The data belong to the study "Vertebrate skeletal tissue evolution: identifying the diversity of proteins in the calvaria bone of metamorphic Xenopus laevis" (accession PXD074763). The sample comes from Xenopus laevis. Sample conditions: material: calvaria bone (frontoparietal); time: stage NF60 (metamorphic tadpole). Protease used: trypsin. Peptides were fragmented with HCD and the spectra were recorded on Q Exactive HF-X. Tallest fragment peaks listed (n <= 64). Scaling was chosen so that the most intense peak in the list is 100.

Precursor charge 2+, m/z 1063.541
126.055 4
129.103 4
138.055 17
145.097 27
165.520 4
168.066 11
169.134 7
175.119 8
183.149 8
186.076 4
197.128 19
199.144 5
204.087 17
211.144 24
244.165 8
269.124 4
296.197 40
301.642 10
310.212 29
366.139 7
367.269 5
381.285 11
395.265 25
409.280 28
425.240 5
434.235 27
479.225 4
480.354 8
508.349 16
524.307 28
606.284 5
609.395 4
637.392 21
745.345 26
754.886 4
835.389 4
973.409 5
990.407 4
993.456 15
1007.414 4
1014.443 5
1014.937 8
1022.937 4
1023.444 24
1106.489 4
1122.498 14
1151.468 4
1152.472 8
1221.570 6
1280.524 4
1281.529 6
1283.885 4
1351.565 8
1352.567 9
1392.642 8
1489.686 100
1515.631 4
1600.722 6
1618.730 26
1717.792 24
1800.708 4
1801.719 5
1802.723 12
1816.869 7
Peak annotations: 169.134: int. PV-CO | 175.119: y1 | 183.149: a2 | 197.128: int. PV | 199.144: int. VV | 211.144: b2 | 269.124: int. PGN | 296.197: int. PVV | 310.212: b3 | 381.285: a4 | 395.265: int. PVVV | 409.280: b4 | 425.240: int. VVEP | 434.235: y4 | 480.354: a5 | 508.349: b5 | 524.307: int. PVVVE | 606.284: y6 | 609.395: a6 | 637.392: b6 | 745.345: y15^2+ | 835.389: y8 | 993.456: y10 | 1122.498: y11 | 1221.570: y12 | 1392.642: y14 | 1489.686: y15 | 1600.722: y16-H2O | 1618.730: y16 | 1717.792: y17 | 1816.869: y18
Sequence: IPVVVEPGNVEGTTQGDGTTR [very strong]
PTMs: none
Chemical formula: C89H148N26O34
Matched intensity: 69%
Bond coverage: 13 of 20
Protein match: Complement C3 (c3.L, A0A1L8H349)
Organism: Xenopus laevis
Order not fixed by the main ion series: I1-P2, G8-N9, G12-T13, T14-Q15, G16-D17, G18-T20